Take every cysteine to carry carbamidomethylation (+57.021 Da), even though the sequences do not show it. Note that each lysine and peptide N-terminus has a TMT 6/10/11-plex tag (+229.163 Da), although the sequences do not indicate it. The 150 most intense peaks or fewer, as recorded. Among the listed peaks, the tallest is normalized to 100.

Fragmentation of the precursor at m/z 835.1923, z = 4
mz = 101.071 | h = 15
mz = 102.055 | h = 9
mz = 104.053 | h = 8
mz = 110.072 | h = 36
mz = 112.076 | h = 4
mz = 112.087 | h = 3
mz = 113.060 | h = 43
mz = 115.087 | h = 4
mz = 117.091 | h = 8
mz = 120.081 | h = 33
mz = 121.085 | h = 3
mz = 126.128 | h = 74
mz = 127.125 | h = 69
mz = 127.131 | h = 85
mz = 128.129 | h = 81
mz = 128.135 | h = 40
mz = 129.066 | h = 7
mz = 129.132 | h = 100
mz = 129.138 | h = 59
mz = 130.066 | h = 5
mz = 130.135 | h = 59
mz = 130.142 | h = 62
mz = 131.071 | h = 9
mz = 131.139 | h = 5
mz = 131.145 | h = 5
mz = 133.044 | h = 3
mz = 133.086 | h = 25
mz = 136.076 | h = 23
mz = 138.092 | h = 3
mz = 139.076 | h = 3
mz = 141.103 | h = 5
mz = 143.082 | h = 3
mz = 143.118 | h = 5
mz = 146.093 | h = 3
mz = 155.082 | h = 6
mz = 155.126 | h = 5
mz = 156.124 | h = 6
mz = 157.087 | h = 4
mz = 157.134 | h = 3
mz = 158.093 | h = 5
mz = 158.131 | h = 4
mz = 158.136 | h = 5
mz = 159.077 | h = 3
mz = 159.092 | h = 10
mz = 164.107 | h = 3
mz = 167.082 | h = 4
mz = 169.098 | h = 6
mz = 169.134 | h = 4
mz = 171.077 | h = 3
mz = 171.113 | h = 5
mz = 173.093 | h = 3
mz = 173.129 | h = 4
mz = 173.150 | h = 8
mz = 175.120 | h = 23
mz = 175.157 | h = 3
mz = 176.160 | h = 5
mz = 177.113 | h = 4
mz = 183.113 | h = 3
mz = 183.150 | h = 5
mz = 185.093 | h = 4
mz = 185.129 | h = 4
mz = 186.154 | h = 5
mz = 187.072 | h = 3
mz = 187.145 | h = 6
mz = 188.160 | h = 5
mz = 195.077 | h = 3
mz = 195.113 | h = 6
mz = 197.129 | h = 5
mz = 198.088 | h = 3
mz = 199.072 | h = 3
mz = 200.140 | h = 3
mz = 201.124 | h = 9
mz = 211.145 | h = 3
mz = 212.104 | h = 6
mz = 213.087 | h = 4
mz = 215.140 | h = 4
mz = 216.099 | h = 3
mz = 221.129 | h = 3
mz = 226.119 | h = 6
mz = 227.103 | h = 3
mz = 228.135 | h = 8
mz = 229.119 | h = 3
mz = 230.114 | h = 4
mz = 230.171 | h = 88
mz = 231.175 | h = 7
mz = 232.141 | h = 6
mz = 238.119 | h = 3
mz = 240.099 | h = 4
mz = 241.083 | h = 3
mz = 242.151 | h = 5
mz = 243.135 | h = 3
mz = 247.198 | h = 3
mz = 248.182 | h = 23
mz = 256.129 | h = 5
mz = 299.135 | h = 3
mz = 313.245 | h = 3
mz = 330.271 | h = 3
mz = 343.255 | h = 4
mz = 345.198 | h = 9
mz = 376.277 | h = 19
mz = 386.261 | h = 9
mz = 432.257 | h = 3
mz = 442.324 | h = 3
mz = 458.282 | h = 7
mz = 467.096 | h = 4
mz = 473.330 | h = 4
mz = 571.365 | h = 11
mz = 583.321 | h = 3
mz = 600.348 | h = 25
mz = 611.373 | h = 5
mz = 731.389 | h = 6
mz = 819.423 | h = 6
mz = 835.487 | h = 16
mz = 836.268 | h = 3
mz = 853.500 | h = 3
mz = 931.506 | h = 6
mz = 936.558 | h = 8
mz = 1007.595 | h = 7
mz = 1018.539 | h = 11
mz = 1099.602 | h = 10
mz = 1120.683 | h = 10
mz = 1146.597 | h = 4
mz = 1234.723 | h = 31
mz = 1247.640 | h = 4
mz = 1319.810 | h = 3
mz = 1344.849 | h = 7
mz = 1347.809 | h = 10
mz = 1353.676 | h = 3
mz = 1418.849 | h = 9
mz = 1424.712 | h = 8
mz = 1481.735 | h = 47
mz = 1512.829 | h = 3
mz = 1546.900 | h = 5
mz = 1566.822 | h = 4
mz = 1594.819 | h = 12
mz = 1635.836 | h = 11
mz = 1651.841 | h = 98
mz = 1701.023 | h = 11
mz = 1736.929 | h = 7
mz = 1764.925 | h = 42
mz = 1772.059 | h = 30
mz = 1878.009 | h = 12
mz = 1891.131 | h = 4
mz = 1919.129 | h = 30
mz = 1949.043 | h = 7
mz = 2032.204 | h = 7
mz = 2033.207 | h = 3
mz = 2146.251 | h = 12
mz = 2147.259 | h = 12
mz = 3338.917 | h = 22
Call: DSQGHGRDLSAAGIGLLAAATQSLSMPASLGR - confident
Modified residues: only the fixed ones | Precursor error: -0.3 ppm | Matched intensity: 60% | Backbone bonds with an ion: 18 of 31 | Protein: Matrin-3 (MATR3, P43243) | Taxon: Homo sapiens | Neutral mass: 3336.740 Da | Order not fixed by the main ion series: S2-A11, L24-S25, P27-A28, S29-L30
Peak identities:
y1 175.120
y2 232.141
y4 432.257
y6 600.348
y7 731.389
y9 931.506
y10 1018.539
y11 1146.597
y12 1247.640
b1 345.198
b11 1353.676
b12 1424.712
b13 1481.735
b14 1594.819
b15 1651.841
b16 1764.925
b17 1878.009
b18 1949.043
y1-NH3 158.093
y6-NH3 583.321
a14 1566.822
a16 1736.929
int SAA-H2O 212.104
int GIG 228.135
int SAA 230.114
int PAS-H2O 238.119
int AGI 242.151
int PAS 256.129
imm(Q) 101.071
imm(M) 104.053
imm(H) 110.072
imm(R-NH3) 112.087
tag ion 230.171
reporter ion 126.128
reporter ion 127.125
reporter ion 127.131
reporter ion 128.129
reporter ion 128.135
reporter ion 129.132
reporter ion 129.138
reporter ion 130.135
reporter ion 130.142
reporter ion 131.139
reporter ion 131.145
tag ion+i 231.175

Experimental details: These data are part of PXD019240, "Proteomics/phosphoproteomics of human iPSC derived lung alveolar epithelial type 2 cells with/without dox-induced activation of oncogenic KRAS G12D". The sample is from Homo sapiens. Recorded for this sample: strain: iPSC line with NKX2-1 GFP and SFTPC tdTomato reporters; material: iPSC-derived alveolar epithelial type 2 cells; genotype: doxycycline-inducible KRAS G12D in AAVS1; extract: whole proteome; tmt mix: doxycycline vs vehicle. The protease here was trypsin. The mass spectrometer was Q Exactive HF-X. Fragment m/z values are singly charged equivalents where a charge could be assigned, and as recorded otherwise.